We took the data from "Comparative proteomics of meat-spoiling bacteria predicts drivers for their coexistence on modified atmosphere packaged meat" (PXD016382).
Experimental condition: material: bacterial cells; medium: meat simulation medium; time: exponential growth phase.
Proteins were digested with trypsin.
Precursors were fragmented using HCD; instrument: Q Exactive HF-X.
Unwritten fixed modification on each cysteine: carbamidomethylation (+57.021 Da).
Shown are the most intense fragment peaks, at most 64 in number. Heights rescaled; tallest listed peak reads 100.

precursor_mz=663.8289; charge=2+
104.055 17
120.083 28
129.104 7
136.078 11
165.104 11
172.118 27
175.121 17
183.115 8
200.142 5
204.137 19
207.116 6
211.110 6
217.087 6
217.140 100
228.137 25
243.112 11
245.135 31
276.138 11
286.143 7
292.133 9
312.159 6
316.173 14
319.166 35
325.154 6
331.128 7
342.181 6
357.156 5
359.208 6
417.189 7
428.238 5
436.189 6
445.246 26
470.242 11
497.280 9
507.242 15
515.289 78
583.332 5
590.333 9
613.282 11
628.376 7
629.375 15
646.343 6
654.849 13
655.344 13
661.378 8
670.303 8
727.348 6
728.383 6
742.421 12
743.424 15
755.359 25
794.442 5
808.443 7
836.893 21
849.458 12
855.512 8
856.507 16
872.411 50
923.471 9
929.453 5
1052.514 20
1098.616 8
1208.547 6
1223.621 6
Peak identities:
445.246,y4+
849.458,y8+
331.128,b3+ +TDN
1208.547,y11-NH3+
120.083,Imm-F
136.078,Imm-Y
Hits:
* TDNFGYALPNSK, probability 0.90
Molecular formula: C59H87N15O20
Theoretical neutral mass: 1325.6252 Da
Mass error: +13.6 ppm
Share of listed intensity explained: 10%
Bonds covered: 3 of 11
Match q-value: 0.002
Measured neutral mass: 1325.643 Da
Order taken from the database: T1-N3, G5-L8, P9-K12